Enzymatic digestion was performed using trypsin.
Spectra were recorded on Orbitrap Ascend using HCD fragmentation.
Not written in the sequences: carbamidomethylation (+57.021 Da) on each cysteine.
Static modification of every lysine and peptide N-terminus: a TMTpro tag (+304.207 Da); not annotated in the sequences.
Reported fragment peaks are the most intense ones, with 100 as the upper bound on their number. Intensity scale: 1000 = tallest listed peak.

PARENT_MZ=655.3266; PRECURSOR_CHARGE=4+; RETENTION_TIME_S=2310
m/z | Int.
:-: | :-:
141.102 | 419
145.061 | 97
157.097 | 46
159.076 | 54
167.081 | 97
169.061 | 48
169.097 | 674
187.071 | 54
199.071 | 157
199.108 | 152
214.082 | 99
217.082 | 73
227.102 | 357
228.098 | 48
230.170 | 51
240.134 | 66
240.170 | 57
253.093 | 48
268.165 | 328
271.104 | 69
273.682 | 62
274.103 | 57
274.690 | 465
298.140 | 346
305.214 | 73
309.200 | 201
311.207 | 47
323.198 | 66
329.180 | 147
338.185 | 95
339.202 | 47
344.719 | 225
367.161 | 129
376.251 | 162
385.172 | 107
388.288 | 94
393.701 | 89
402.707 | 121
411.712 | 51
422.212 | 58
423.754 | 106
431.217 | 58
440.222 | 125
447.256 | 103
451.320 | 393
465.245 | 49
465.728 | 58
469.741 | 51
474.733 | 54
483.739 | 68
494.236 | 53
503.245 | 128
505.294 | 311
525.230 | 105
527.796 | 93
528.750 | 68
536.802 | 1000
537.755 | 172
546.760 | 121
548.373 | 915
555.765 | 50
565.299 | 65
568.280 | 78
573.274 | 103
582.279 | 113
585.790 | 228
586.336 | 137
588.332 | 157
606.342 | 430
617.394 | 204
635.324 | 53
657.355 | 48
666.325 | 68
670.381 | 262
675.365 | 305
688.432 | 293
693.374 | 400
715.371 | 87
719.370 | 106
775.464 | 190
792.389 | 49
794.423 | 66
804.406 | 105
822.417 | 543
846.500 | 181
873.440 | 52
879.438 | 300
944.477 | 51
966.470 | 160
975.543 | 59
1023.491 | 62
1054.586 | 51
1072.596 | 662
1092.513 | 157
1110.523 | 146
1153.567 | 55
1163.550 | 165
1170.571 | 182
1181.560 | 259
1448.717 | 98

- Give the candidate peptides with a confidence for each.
  AETSEGSGSAPAVPEASAS[Phospho]PK 99%

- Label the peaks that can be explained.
  451.320 = y1, 548.373 = y2, 274.690 = y2(2+), 715.371 = y3, 873.440 = y5, 944.477 = y6, 1170.571 = y8, 585.790 = y8(2+), 635.324 = y9(2+), 719.370 = y11(2+), 376.251 = b1, 505.294 = b2, 606.342 = b3, 693.374 = b4, 822.417 = b5, 879.438 = b6, 966.470 = b7, 1023.491 = b8, 1110.523 = b9, 1181.560 = b10, 1448.717 = b13, 617.394 = y3-H3PO4, 309.200 = y3-H3PO4(2+), 688.432 = y4-H3PO4, 344.719 = y4-H3PO4(2+), 775.464 = y5-H3PO4, 846.500 = y6-H3PO4, 423.754 = y6-H3PO4(2+), 975.543 = y7-H3PO4, 528.750 = y7-NH3(2+), 1072.596 = y8-H3PO4, 536.802 = y8-H3PO4(2+), 586.336 = y9-H3PO4(2+), 670.381 = y11-H3PO4(2+), 588.332 = b3-H2O, 675.365 = b4-H2O, 804.406 = b5-H2O, 1092.513 = b9-H2O, 1163.550 = b10-H2O, 794.423 = a5, 1153.567 = a10, 141.102 = AP-CO internal, 145.061 = GS internal, 159.076 = SA internal, 169.061 = EG-H2O internal, 169.097 = AP internal, 187.071 = EG internal, 199.071 = SE-H2O internal, 199.108 = PE-CO internal, 217.082 = SE internal, 227.102 = PE internal, 240.134 = APA internal, 268.165 = PAV internal, 274.103 = SEG internal, 298.140 = PEA internal, 339.202 = APAV internal, 385.172 = PEAS internal, 565.299 = PAVPEA internal, 305.214 = tag ion

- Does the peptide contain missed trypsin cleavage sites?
  Count: 0.